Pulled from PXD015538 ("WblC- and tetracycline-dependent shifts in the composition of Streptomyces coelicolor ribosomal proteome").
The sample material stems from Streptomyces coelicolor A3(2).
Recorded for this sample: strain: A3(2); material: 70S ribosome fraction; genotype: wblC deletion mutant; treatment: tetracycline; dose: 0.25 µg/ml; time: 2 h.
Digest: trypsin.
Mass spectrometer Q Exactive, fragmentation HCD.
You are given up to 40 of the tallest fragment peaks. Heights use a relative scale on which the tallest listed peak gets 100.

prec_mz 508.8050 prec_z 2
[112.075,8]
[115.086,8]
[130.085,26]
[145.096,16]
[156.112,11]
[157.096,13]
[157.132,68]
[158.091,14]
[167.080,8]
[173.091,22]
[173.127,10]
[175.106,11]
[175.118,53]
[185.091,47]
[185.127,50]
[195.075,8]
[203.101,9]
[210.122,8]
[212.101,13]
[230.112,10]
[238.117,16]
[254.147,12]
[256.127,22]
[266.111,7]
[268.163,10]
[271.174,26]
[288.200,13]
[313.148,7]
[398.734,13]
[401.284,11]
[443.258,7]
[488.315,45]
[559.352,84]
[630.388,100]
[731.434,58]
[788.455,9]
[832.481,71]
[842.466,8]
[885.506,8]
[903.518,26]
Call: LATTAASILR, probability 99%
Modified residues: none
Monoisotopic mass: 1015.6026 Da
Share of listed intensity explained: 80%
Bond coverage: 9 of 9
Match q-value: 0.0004
Neutral mass: 1015.595 Da
Peak identities: 175.118 y1, 288.200 y2, 401.284 y3, 488.315 y4, 559.352 y5, 630.388 y6, 731.434 y7, 832.481 y8, 903.518 y9, 185.127 b2, 158.091 y1-17, 271.174 y2-17, 885.506 y9-18, 443.258 y9-18(2+), 268.163 b3-18, 157.132 a2, 145.096 internal AT-28, 173.091 internal AT, 175.106 internal TT-28, 185.091 internal TT-18, 203.101 internal TT, 212.101 internal AAS-18, 230.112 internal AAS